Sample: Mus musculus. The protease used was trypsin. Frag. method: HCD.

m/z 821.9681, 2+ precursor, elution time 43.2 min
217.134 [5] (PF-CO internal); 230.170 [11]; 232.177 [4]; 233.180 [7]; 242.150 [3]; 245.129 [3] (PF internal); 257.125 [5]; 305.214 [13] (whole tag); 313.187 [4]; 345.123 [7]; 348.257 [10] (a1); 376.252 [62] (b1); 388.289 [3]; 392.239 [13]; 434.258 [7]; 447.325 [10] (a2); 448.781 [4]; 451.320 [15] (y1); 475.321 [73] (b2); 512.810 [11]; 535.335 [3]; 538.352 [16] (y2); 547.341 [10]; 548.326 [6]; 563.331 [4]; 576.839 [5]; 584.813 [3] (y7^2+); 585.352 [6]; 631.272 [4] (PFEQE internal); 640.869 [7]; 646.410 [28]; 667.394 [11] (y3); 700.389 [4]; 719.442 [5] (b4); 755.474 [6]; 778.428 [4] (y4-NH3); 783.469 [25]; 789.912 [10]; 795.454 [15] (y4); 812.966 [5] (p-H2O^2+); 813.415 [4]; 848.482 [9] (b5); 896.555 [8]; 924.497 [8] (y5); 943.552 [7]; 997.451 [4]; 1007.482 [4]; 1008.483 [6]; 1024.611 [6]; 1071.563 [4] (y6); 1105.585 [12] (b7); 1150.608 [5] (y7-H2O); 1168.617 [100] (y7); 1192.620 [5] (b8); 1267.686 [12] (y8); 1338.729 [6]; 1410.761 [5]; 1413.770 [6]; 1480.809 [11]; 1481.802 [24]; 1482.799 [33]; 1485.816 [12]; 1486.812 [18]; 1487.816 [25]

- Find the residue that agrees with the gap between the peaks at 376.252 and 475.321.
  Observed 99.069, residue mass 99.068, matched to valine (V).

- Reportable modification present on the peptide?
  Yes, namely a TMTpro tag on the N-terminus and a TMTpro tag on K9.

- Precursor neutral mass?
  M = (m/z − 1.00728) × 2 = 1641.922 Da.

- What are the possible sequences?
  [TMTpro]-AVPFEQESK[TMTpro] [confident]

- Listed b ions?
  b1, b2, b4, b5, b7 and b8.

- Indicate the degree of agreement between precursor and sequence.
  Calculated m/z: 821.9684; error: -0.4 ppm.

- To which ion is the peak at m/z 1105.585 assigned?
  The ion b7 accounts for m/z 1105.585: the first 7 residues (AVPFEQE), charge 1+.

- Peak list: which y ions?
  y1, y2, y3, y4, y5, y6, y7 and y8.